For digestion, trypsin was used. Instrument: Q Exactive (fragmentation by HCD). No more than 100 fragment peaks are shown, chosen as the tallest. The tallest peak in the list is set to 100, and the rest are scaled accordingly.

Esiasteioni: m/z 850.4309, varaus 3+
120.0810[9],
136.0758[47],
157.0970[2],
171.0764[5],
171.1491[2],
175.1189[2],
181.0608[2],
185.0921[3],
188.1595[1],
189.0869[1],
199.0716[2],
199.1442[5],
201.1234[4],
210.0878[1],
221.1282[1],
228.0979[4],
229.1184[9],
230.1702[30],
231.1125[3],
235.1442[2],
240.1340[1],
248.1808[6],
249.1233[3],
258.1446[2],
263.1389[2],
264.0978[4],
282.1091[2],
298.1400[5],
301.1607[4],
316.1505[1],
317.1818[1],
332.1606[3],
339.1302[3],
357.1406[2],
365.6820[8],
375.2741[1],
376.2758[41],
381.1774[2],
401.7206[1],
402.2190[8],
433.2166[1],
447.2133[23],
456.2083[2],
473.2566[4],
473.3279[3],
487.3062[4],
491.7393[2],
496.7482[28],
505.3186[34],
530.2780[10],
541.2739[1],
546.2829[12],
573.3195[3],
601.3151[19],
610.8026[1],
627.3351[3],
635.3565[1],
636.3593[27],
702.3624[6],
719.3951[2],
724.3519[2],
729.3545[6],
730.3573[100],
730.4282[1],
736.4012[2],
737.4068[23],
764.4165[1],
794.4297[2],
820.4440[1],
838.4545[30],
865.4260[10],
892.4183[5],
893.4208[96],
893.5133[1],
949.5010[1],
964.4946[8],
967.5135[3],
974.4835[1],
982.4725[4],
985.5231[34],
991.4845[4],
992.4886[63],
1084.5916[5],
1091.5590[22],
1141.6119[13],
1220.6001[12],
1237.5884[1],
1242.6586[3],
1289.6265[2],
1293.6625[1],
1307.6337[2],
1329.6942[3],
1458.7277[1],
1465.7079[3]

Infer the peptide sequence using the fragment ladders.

The 3+ precursor at m/z 850.4309 corresponds to a neutral mass of 2548.271 Da.

y series read C-terminus first; origin at water plus a proton (19.018):
y1 376.2758: +357.2580 = K(+229.16)
y2 505.3186: +129.0428 = E
y3 636.3593: +131.0407 = M
y4 737.4068: +101.0475 = T
y5 838.4545: +101.0477 = T
y6 985.5231: +147.0686 = F
y7 1084.5916: +99.0685 = V
y8 1141.6119: +57.0203 = G
y9 1242.6586: +101.0467 = T
y10 1329.6942: +87.0356 = S
y11 1458.7277: +129.0335 = E
How far from the last y ion to MH+? 1090.55 = a gap (residues unknown)

b-ion ladder, read starting at the N-terminus, from a single proton (1.007):
b2 402.2190: +401.2117 = a gap, perhaps D + G, after taking off the terminal +229.16
b3 473.2566: +71.0376 = A
b4 530.2780: +57.0214 = G
b5 601.3151: +71.0371 = A
b6 730.3573: +129.0422 = E
b7 893.4208: +163.0635 = Y
b8 992.4886: +99.0678 = V
b9 1091.5590: +99.0704 = V
b10 1220.6001: +129.0411 = E
b11 1307.6337: +87.0336 = S
b13 1465.7079: +158.0742 = a gap, perhaps A + S, or G + T

What the steps support is [401.2117]AGAEYVVESTGVFTTMEK(tmt); they leave the rest open.

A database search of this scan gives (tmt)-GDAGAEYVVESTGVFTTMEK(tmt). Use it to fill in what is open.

401.2117 = (tmt)-GD (calculated 401.211)
Whole peptide: calculated 2548.277 Da, measured 2548.271.

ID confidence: high, 99%
Fragment matches: 120.0810 is F immonium, 136.0758 is Y immonium, 157.0970 is GV internal, 171.0764 is ST-18 internal, 171.1491 is VV-28 internal, 189.0869 is ST internal, 199.1442 is VV internal, 201.1234 is VE-28 internal, 221.1282 is FT-28 internal, 229.1184 is VE internal, 230.1702 is tag ion, 231.1125 is FT-18 internal, 235.1442 is YV-28 internal, 240.1340 is TGV-18 internal, 249.1233 is FT internal, 258.1446 is TGV internal, 263.1389 is YV internal, 298.1400 is VES-18 internal, 316.1505 is VES internal, 376.2758 is y1, 402.2190 is b2, 473.2566 is b3, 487.3062 is y2-18, 505.3186 is y2, 530.2780 is b4, 573.3195 is a5, 601.3151 is b5, 636.3593 is y3, 702.3624 is a6, 719.3951 is y4-18, 730.3573 is b6, 737.4068 is y4, 820.4440 is y5-18, 838.4545 is y5, 865.4260 is a7, 893.4208 is b7, 964.4946 is a8, 967.5135 is y6-18, 974.4835 is b8-18, 985.5231 is y6, 992.4886 is b8, 1084.5916 is y7, 1091.5590 is b9, 1141.6119 is y8, 1220.6001 is b10, 1242.6586 is y9, 1289.6265 is b11-18, 1307.6337 is b11, 1329.6942 is y10, 1458.7277 is y11, 1465.7079 is b13